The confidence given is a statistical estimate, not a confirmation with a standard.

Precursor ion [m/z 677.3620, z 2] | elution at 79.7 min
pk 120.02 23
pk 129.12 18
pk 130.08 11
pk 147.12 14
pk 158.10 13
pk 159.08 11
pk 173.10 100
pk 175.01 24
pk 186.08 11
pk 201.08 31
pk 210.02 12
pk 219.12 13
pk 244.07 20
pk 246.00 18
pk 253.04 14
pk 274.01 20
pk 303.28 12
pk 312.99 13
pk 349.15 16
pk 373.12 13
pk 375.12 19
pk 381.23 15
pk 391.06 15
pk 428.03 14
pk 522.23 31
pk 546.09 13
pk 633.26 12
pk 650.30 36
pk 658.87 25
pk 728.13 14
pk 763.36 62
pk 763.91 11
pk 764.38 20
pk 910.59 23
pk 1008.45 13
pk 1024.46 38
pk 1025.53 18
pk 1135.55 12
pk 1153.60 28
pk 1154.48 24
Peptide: SLENFLQFSLR - firm, 99%
Precursor error: +0.4 ppm
Observed mass: 1352.709 Da
Order taken from the database: S1-L2, S9-L10
Fragment annotation:
120.02: immonium F
158.10: y1-NH3
173.10: a2
175.01: y1
201.08: b2
373.12: y6-H2O^2
375.12: y3
522.23: y4
633.26: y5-NH3
650.30: y5
763.36: y6
910.59: y7
1024.46: y8
1025.53: y8+i
1135.55: y9-H2O
1153.60: y9
1154.48: y9+i

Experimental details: Enzymatic digestion was performed using trypsin. The peptide ions were fragmented by HCD. MS2 resolution: low (0.5 m/z tolerance).